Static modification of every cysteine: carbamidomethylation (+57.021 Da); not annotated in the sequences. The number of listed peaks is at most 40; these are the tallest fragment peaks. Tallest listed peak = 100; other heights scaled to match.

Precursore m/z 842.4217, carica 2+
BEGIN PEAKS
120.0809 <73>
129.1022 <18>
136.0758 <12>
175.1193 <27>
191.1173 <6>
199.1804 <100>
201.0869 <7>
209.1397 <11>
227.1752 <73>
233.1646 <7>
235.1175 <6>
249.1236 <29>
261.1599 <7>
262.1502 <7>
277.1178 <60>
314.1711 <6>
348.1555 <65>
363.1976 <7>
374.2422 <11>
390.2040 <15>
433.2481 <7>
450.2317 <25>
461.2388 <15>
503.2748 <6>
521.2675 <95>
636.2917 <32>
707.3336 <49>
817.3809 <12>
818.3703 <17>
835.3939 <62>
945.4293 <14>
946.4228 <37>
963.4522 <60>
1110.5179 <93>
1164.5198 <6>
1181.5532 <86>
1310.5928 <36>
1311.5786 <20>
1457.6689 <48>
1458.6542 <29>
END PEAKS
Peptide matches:
1) LIFEAFQQADASTSR 0.50
2) IIFEAFQQADASTSR 0.50
Observed mass: 1682.829 Da
Matched peaks, taking the likeliest candidate: 120.0809 immonium F; 175.1193 y1; 199.1804 a2; 201.0869 int. EA; 227.1752 b2; 233.1646 int. IF-28; 249.1236 int. FE-28; 261.1599 int. IF; 262.1502 y2; 277.1178 int. FE; 348.1555 int. FEA; 363.1976 y3; 374.2422 b3; 390.2040 int. IFE; 450.2317 y4; 461.2388 int. IFEA; 521.2675 y5; 636.2917 y6; 707.3336 y7; 817.3809 y8-18; 818.3703 y8-17; 835.3939 y8; 945.4293 y9-18; 946.4228 y9-17; 963.4522 y9; 1110.5179 y10; 1164.5198 y11-17; 1181.5532 y11; 1310.5928 y12; 1457.6689 y13

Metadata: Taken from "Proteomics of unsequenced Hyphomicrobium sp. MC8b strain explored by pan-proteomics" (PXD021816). The sample comes from Hyphomicrobium sp. MC8b. Sample conditions: strain: MC8b; material: cells; medium: mineral minimal medium; time: exponential phase; genome: PRJEB40967. Protease used: trypsin. The data come from Q Exactive HF.